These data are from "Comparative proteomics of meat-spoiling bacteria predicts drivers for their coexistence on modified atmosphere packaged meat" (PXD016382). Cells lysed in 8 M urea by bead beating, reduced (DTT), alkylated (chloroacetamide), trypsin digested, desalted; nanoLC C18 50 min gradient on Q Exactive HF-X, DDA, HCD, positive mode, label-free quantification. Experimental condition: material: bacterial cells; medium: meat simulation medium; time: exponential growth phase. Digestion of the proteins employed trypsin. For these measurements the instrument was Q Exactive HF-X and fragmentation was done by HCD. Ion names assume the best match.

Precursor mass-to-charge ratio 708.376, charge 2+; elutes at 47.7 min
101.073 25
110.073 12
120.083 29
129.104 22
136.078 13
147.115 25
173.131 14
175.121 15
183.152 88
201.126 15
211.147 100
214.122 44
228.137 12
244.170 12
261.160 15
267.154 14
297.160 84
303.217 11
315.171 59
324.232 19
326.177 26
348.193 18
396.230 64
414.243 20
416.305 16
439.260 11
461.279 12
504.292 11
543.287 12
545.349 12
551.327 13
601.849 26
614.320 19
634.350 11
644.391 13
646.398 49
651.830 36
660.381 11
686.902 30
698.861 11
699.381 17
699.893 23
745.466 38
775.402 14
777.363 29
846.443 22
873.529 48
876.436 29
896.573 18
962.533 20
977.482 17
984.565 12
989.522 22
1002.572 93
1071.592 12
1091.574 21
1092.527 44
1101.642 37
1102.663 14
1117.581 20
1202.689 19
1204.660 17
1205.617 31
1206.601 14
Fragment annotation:
y1 147.115
y2 261.160
y3 348.193
y4 461.279
y6 660.381
y7 775.402
y8 846.443
y9 977.482
y12++ 651.830
b2 211.147
b3 324.232
b4 439.260
y1-H2O 129.104
a2 183.152
int. LSN-H2O 297.160
int. LSN 315.171
int. PLD 326.177
imm(Q) 101.073
Proposed peptides:
* LPLDMADAQLSNK (99%)
Formula: C60H102N16O21S
Monoisotopic mass: 1414.7126 Da
Intensity explained: 36%
Bond coverage: 11 of 12
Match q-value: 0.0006
Source protein: Penicillin-binding transpeptidase domain-containing protein (CNY62_03105, A0A1D2LX13)
Protein positions: 511-523
Neutral mass: 1414.737 Da
Order not shown by the fragments: A8-Q9